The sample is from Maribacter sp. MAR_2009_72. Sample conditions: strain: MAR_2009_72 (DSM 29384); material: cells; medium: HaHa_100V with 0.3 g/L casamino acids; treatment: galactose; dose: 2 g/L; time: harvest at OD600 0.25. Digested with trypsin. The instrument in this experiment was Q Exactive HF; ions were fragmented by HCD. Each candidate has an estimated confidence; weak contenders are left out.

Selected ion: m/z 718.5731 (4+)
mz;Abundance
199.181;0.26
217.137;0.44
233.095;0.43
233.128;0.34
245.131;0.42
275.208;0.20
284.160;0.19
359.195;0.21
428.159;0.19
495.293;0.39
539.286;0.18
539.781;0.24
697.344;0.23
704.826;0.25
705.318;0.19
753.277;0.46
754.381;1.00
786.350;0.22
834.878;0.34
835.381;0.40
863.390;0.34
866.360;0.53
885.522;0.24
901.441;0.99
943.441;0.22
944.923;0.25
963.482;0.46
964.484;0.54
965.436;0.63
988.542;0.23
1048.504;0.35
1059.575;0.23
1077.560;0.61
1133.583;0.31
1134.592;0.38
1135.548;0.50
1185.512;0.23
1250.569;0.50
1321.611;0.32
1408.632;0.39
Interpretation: EMANMGHLVYGPYSADSFFGSDGYKK
Confidence: 99%
Precursor mass error: -1.6 ppm
Explained intensity: 62%
Measured neutral mass: 2870.263 Da
Order taken from the database: E1-V9, S21-D22, G23-Y24
Identified fragments:
y7	754.381
y8	901.441
b9-H2O	965.436
b8-H2O	866.360
y11	1250.569
y10	1135.548
b7-H2O	753.277
a2	233.095
y15^2 13C	835.381
y4	495.293
y13	1408.632
y9	1048.504
y16^2	863.390
y15^2	834.878
y12	1321.611
y13^2	704.826
y17^2	944.923
b11-H2O	1185.512
y6	697.344
y14^2	786.350
y2	275.208
b4-H2O	428.159